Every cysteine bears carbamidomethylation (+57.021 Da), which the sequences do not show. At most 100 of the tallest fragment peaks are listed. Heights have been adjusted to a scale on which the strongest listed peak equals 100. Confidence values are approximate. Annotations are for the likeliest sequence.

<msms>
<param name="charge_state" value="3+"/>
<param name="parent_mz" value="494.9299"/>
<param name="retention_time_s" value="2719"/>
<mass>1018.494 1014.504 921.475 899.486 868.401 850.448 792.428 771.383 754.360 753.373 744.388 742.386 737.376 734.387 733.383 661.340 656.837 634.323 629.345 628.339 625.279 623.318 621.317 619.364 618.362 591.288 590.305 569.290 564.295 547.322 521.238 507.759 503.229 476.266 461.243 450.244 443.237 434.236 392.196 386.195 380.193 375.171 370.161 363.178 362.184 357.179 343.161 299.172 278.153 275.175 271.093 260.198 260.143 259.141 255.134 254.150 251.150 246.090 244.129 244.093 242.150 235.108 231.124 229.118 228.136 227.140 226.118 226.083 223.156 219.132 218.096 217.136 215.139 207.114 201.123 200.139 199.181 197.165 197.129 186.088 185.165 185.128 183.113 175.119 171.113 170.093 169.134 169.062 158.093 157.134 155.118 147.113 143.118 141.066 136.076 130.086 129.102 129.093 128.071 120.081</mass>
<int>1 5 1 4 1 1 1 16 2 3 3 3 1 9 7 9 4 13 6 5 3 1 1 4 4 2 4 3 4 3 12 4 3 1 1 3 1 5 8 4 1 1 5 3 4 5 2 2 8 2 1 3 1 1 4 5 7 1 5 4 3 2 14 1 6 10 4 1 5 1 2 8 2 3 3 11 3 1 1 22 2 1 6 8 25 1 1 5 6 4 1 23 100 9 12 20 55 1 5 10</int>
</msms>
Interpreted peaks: 129.102 (y1-H2O), 130.086 (y1-NH3), 143.118 (a2), 147.113 (y1), 157.134 (LA-CO internal), 158.093 (AN-CO internal), 171.113 (b2), 185.128 (LA internal), 186.088 (AN internal), 200.139 (NL-CO internal), 201.123 (LD-CO internal), 218.096 (NM-CO internal), 223.156 (HI-CO internal), 226.083 (EN-H2O internal), 228.136 (NL internal), 229.118 (LD internal), 242.150 (b3), 244.093 (EN internal), 244.129 (DK internal), 246.090 (NM internal), 251.150 (HI internal), 260.143 (y2-H2O), 278.153 (y2), 299.172 (LAN internal), 343.161 (NLD internal), 357.179 (IEN internal), 362.184 (HIE-H2O internal), 375.171 (y3-NH3), 380.193 (HIE internal), 386.195 (y6^2), 392.196 (y3), 450.244 (y7^2), 503.229 (y4-H2O), 507.759 (y8^2), 521.238 (y4), 564.295 (y9^2), 621.317 (y10^2), 634.323 (y5), 656.837 (y11^2), 753.373 (y6-H2O), 754.360 (y6-NH3), 771.383 (y6), 899.486 (y7), 1014.504 (y8)
Possible sequences:
1. GLANLDKHIENMK, very high, 99%
Matched intensity: 66%; Bond coverage: 11 of 12; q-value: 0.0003; Species: Treponema denticola; Precursor neutral mass: 1481.768 Da; Residues whose order the peaks leave open: G1-L2

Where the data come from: The sample analysed here came from Treponema denticola ATCC 35405. The proteins underwent trypsin digestion. Fragment spectra were generated by HCD and measured on Q Exactive.